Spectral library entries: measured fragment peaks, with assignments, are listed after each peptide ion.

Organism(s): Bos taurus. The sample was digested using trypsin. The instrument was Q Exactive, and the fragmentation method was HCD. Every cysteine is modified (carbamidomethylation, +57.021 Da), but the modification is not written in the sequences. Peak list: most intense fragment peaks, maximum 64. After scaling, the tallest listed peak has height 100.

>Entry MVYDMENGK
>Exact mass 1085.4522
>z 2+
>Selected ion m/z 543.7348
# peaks
143.082	55.3
147.113	37.1 (y1)
158.100	21.2
171.076	16.4
175.119	42.7
185.165	17.4
187.144	37.9
193.098	14.7
197.129	16.1
201.123	64.2
203.121	100.0 (a2)
207.113	18.6
215.139	41.8
221.093	18.6
225.099	23.1
229.117	25.5
231.116	31.3 (b2)
235.117	15.8
235.145	17.0
242.150	23.2
244.093	17.9
258.109	68.3
267.109	15.0
288.204	16.2
304.000	22.1
318.178	18.1 (y3)
343.200	17.9
357.178	20.2
381.224	69.1
400.757	21.5
430.173	27.8
442.727	64.8
453.222	20.4
465.160	19.1
514.222	20.0
519.241	26.9
522.199	14.8
578.261	24.3 (y5)
618.310	43.2
620.294	24.9
643.341	15.1
659.342	19.4
660.358	37.2
661.353	45.9
683.314	23.1
687.415	20.2
688.269	35.7
693.287	18.7 (y6)
731.417	74.5
739.371	20.0
753.311	14.8
754.393	26.9
765.378	39.7
800.510	32.1
801.353	29.3
830.480	40.3
856.351	81.3 (y7)
866.426	28.4
871.540	18.6
923.452	39.7
955.416	15.8 (y8)
1015.458	17.0
1016.471	24.3
1129.545	19.7
//
How sure: secure, 99%